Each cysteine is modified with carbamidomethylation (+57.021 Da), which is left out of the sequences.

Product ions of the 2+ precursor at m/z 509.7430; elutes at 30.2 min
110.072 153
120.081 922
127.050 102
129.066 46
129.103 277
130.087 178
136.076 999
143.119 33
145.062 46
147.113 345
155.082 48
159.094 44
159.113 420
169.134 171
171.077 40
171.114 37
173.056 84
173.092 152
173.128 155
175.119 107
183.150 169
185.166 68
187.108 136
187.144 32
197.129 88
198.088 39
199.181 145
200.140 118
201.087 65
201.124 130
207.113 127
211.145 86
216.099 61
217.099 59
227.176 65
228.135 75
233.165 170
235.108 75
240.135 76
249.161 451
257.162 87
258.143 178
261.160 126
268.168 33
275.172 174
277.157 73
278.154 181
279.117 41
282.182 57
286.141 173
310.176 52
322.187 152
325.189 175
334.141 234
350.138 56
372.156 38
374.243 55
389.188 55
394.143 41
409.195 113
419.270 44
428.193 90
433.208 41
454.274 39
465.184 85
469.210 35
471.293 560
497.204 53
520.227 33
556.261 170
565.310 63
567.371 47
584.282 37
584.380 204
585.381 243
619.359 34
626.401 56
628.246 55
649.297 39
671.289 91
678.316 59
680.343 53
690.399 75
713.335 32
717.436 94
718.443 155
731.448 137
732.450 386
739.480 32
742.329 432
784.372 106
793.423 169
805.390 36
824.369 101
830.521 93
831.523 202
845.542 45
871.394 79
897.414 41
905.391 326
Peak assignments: 120.08 (immonium F); 129.10 (y1-H2O); 130.09 (y1-NH3); 136.08 (immonium Y); 147.11 (y1); 249.16 (a2); 277.16 (b2); 278.15 (y2); 334.14 (int(ADF)); 350.14 (int(YAD)); 394.14 (int(DFM)); 409.20 (y3); 465.18 (int(ADFM)); 497.20 (int(YADF)); 556.26 (y4); 671.29 (y5); 742.33 (y6); 905.39 (y7)
Interpretation: IYADFMMK
Posterior probability: 99%
Modifications: none
Formula: C47H71N9O12S2
Monoisotopic mass: 1017.4664 Da
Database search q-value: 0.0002
Residues whose order the peaks leave open: none
Likely also present: GDIFLPVQK (2+), giving 173.06 (b2); 275.17 (y2); 286.14 (b3); 374.24 (y3); 433.21 (b4); 471.29 (y4); 584.38 (y5); 731.45 (y6)

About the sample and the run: Sample conditions: organism: Plasmodium falciparum; strain: NF54; extract: streptavidin pull-down of biotinylated proteins; method: nanoLC-MS/MS Orbitrap Exploris 480 DDA positive mode. The digestion used trypsin. Fragmentation | HCD.